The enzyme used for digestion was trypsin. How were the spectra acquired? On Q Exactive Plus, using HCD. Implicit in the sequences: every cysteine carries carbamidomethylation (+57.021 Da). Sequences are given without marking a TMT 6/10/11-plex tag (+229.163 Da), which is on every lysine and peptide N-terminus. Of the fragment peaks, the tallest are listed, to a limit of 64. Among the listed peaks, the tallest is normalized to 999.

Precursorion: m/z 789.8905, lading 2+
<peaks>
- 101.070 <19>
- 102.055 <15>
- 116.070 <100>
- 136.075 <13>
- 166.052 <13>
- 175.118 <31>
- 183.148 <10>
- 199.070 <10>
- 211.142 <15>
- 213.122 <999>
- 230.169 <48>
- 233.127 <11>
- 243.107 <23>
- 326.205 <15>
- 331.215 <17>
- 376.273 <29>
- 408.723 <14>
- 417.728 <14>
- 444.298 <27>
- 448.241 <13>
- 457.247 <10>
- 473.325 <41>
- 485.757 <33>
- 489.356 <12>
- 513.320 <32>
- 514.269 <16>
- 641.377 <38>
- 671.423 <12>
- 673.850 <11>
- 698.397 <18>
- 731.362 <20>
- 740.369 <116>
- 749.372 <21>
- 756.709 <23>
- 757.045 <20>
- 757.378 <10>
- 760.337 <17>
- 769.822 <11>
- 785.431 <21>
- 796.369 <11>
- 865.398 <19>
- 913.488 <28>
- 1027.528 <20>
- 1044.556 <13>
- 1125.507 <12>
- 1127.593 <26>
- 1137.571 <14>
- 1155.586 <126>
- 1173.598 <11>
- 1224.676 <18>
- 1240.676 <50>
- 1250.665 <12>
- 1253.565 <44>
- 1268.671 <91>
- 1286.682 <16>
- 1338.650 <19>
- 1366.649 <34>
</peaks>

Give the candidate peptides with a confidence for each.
{"TLS(ph)QGSQGGQLPP": "98%"}

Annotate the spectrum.
* 101.070 = immonium Q
* 116.070 = y1
* 183.148 = internal-LP-28
* 211.142 = internal-LP
* 213.122 = y2
* 230.169 = cleaved tag
* 243.107 = internal-QGG
* 326.205 = y3
* 331.215 = b1
* 444.298 = b2
* 513.320 = b3-98
* 641.377 = b4-98
* 698.397 = b5-98
* 785.431 = b6-98
* 796.369 = b5
* 865.398 = b6-18
* 913.488 = b7-98
* 1027.528 = b9-98
* 1125.507 = b9
* 1155.586 = b10-98
* 1253.565 = b10
* 1268.671 = b11-98
* 1338.650 = a11
* 1366.649 = b11

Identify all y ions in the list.
y1, y2 and y3.

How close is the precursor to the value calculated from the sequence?
The calculated value is m/z 789.8899, and the resulting error is +0.7 ppm.

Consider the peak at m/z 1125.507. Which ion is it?
For m/z 1125.507, the assignment is b9: the first 9 residues (TLSQGSQGG), charge 1+.

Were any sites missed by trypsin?
None were missed.